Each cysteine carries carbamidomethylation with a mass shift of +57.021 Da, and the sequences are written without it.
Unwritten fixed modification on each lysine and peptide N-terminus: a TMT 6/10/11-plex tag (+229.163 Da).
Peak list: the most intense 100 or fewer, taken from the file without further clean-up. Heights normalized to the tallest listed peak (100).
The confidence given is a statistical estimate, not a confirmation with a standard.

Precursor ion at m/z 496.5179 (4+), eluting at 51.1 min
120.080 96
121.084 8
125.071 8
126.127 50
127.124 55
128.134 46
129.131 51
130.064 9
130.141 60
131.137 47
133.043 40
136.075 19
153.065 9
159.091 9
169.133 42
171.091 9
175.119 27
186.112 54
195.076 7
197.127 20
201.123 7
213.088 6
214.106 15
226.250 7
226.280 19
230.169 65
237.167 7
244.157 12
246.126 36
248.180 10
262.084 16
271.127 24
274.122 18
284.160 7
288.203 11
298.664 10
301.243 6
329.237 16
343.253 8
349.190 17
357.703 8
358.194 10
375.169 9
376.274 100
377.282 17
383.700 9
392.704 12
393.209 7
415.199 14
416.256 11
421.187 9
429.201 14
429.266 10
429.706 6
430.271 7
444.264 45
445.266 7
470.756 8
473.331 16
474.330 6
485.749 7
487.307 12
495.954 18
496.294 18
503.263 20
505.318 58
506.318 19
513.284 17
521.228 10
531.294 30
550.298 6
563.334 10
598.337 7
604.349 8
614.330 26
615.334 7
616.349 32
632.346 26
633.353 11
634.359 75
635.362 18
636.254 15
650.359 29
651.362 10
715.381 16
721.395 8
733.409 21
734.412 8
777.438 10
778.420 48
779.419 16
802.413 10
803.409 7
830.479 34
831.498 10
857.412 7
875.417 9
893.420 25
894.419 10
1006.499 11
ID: VDSTTCLFPVEEK (prob. 0.99)
Elemental formula: C82[13C]8H145N17[15N]2O28S; Calculated monoisotopic mass: 1982.0436 Da; Share of listed intensity explained: 57%; Cleavages seen: 10 of 12; Taxon: Homo sapiens; Measured neutral mass: 1982.042 Da
Matched peaks: 376.274 = y1, 505.318 = y2, 634.359 = y3, 830.479 = y5, 329.237 = b1, 444.264 = b2, 531.294 = b3, 632.346 = b4, 893.420 = b6, 1006.499 = b7, 487.307 = y2-18, 244.157 = y2-18(2+), 616.349 = y3-18, 513.284 = b3-18, 614.330 = b4-18, 715.381 = b5-18, 875.417 = b6-18, 301.243 = a1, 604.349 = a4, 375.169 = int(TCL), 421.187 = int(CLF), 120.080 = imm F, 133.043 = imm C(cam), 230.169 = whole tag, 126.127 = reporter ion, 127.124 = reporter ion, 128.134 = reporter ion, 129.131 = reporter ion, 130.141 = reporter ion, 131.137 = reporter ion, 121.084 = imm F iso1, 445.266 = b2 iso1, 506.318 = y2 iso1, 615.334 = b4-18 iso1, 633.353 = b4 iso1, 635.362 = y3 iso1, 894.419 = b6 iso1

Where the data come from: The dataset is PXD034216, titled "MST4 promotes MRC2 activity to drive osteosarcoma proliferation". The sample comes from Homo sapiens. Experimental condition: strain: SaOS-2; material: osteosarcoma cells; tmt mix: MST4 overexpression and empty vector control, three replicates each. The proteins underwent trypsin digestion. Instrument = Orbitrap Fusion; fragmentation = HCD.